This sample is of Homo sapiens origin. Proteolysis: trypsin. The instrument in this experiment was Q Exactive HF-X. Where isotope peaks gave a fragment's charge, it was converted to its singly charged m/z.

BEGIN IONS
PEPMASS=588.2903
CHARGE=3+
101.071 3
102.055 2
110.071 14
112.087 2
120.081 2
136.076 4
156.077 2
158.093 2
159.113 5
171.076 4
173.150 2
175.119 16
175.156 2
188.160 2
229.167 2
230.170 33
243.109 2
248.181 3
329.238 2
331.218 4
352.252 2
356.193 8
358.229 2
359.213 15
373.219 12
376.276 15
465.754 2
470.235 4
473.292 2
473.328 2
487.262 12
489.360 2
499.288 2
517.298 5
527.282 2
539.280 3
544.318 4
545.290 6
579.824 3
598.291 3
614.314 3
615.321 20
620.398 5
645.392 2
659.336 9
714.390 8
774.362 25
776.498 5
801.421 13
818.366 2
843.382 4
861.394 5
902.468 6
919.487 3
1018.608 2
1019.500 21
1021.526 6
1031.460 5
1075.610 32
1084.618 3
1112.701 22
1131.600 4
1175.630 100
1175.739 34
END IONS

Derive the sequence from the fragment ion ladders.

The neutral mass of the precursor (m/z 588.2903, 3+) is 1761.849 Da.

The y ladder begins at 19.018 (water plus a proton) and is read from the C-terminus:
y1 175.119: +156.101 = R
y3 373.219: +198.100 = a gap that could be P + T
y4 487.262: +114.043 = N
y5 615.321: +128.059 = Q
y6 714.390: +99.069 = V
y7 801.421: +87.031 = S
y8 902.468: +101.047 = T
Whole peptide (MH+) minus the last y ion: 860.39 = residues left unassigned

Stepping through the b ions from the N-terminus, beginning from a proton (1.007):
b1 359.213: +358.206 = E with the terminal +229.16
b2 545.290: +186.077 = W
b3 659.336: +114.046 = N
b4 774.362: +115.026 = D
b5 861.394: +87.032 = S

Reading, N- to C-terminus: (tmt)-EWNDSTSVQN<gap 198.100>R (unresolved stretches are given as masses).

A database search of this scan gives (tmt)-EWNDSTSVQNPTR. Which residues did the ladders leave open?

- PT: calculated 198.100, observed 198.100
The peptide's calculated mass is 1761.848 Da.

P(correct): 99%
Identified fragments:
175.119: y1 +R
373.219: y3 +PT
487.262: y4 +N
615.321: y5 +Q
714.390: y6 +V
801.421: y7 +S
902.468: y8 +T
359.213: b1 +(tmt)-E
545.290: b2 +W
659.336: b3 +N
774.362: b4 +D
861.394: b5 +S
158.093: y1-NH3
356.193: y3-NH3
470.235: y4-NH3
598.291: y5-NH3
527.282: b2-H2O
843.382: b5-H2O
1031.460: b7-H2O
331.218: a1
517.298: a2
101.071: Imm-Q
102.055: Imm-E
112.087: Imm-R-NH3
230.170: cleaved tag